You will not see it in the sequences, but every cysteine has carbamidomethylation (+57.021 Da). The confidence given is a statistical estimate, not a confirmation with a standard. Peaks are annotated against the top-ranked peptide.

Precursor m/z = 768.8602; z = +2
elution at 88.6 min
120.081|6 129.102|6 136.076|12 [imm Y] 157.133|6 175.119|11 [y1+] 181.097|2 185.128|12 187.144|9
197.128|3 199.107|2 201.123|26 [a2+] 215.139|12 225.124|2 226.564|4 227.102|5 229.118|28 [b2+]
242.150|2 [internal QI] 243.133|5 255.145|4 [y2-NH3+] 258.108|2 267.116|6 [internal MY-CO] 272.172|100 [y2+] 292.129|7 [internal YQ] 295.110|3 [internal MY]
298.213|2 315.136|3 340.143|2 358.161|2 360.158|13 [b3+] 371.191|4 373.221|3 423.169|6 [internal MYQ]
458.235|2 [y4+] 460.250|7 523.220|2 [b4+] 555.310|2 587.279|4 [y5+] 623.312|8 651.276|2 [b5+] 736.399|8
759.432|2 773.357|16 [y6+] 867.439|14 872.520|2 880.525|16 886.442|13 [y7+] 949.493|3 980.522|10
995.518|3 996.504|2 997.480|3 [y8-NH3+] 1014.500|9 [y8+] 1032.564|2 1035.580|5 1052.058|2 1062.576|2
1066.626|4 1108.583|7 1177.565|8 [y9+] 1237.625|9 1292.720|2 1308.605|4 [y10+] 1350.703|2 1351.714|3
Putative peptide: DIMYQIWQ(+0.98)ADPR
Est. probability: 99%
Chemical formula: C69H101N17O21S; Calculated mass: 1535.7079 Da; Share of listed intensity explained: 57%; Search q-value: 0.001; Species: Fervidobacterium pennivorans; Measured neutral mass: 1535.706 Da

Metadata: Derived from Fervidobacterium pennivorans DSM 9078. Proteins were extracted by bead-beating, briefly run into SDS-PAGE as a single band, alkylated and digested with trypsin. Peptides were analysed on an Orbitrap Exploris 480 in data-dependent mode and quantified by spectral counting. Sample conditions: strain: DSM 9078; genome: CP003260. The proteins were cleaved with trypsin. Instrument: Orbitrap Exploris 480.